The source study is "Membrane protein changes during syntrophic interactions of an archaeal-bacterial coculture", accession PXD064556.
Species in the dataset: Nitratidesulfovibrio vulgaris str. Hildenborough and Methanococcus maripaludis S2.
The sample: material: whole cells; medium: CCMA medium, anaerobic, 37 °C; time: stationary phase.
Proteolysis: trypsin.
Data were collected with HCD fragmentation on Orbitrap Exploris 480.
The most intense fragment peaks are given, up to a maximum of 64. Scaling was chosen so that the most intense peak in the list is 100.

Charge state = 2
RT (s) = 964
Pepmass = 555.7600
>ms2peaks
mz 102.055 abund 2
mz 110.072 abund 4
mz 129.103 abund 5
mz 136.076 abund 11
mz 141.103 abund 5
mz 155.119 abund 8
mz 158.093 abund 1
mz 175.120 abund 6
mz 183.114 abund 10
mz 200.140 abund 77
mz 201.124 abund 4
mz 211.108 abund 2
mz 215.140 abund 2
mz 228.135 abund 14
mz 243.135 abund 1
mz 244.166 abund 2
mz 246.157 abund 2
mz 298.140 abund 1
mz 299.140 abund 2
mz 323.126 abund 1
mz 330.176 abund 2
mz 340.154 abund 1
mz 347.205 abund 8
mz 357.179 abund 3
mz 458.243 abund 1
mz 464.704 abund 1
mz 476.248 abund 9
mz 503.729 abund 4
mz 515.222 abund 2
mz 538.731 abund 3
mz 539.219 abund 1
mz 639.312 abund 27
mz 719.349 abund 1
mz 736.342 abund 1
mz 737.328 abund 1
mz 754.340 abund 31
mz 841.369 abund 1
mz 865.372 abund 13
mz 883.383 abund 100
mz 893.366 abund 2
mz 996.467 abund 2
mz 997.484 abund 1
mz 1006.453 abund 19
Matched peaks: 175.120 is y1, 246.157 is y2, 347.205 is y3, 476.248 is y4, 639.312 is y5, 754.340 is y6, 883.383 is y7, 996.467 is y8, 228.135 is b2, 357.179 is b3, 158.093 is y1-NH3, 330.176 is y3-NH3, 211.108 is b2-NH3, 340.154 is b3-NH3, 200.140 is a2, 215.140 is int. IE-CO, 243.135 is int. IE, 102.055 is Imm-E, 136.076 is Imm-Y
Assignment: NIEDYETAR (99%)
Formula: C46H71N13O19; Monoisotopic mass: 1109.4989 Da; Matched intensity: 76%; Cleavages seen: 8 of 8; Protein's organism: Nitratidesulfovibrio vulgaris; Observed mass: 1109.505 Da; Order not fixed by the main ion series: none